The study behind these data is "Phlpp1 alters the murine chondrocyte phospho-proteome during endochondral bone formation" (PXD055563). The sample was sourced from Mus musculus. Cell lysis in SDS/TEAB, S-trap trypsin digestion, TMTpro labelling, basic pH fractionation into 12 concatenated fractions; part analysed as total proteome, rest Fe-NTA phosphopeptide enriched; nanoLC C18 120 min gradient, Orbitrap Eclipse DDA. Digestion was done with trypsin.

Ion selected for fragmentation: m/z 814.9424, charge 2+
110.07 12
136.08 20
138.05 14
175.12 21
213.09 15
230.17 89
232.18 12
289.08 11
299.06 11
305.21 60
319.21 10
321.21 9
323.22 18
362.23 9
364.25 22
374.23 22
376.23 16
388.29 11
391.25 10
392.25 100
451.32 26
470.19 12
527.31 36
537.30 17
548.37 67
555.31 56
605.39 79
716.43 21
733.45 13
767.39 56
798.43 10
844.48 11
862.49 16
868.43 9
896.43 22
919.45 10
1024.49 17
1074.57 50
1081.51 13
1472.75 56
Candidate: [TMTpro]-SYPDEQGPK[TMTpro]
ID confidence: high
Modifications: a TMTpro tag on the N-terminus and a TMTpro tag on K9 | Elemental formula: C60[13C]14H115N13[15N]4O23 | Share of listed intensity explained: 68% | Cleavages seen: 7 of 8 | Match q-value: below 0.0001 | Protein: Inactive glycosyltransferase 25 family member 3 (Cercam, A3KGW5) | Protein positions: 101-109 | Taxon: Mus musculus | Residues the ladder does not order: P3-D4
Fragment assignments: y(1) at 451.32 | y(2) at 548.37 | y(3) at 605.39 | y(4) at 733.45 | y(5) at 862.49 | y(7) at 1074.57 | b(1) at 392.25 | b(2) at 555.31 | b(4) at 767.39 | b(5) at 896.43 | b(6) at 1024.49 | b(7) at 1081.51 | y(4)-17 at 716.43 | y(5)-18 at 844.48 | b(2)-18 at 537.30 | a(1) at 364.25 | a(2) at 527.31 | a(5) at 868.43 | internal-PD at 213.09 | internal-PDEQ at 470.19 | immonium Y at 136.08 | cleaved tag at 305.21